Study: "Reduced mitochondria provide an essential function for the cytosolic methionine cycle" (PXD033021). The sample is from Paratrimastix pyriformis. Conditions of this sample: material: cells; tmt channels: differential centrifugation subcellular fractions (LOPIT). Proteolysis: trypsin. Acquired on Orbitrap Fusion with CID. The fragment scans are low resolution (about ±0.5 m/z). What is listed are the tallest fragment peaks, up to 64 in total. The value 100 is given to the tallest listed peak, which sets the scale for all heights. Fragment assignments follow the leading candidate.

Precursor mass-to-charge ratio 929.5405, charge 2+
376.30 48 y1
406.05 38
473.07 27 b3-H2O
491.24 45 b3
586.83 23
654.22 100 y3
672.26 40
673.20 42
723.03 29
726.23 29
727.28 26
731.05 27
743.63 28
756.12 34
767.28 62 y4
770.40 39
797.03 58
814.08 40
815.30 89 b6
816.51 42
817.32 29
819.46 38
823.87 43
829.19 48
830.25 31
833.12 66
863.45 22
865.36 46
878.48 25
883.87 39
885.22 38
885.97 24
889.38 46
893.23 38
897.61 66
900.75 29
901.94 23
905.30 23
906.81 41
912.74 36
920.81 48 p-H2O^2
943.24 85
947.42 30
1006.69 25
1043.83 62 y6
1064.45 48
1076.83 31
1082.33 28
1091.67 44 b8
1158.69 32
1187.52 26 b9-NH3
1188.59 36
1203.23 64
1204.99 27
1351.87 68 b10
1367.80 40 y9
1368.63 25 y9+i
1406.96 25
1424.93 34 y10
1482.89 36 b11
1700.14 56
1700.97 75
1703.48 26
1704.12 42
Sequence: [+229.1629]-GFGPLNIYLFMK[+229.1629] (confidence 99%)
Chemical formula: C85[13C]8H142N16[15N]2O19S | Precursor error: +1.9 ppm | Cleavages seen: 7 of 11 | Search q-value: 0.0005 | Measured neutral mass: 1857.066 Da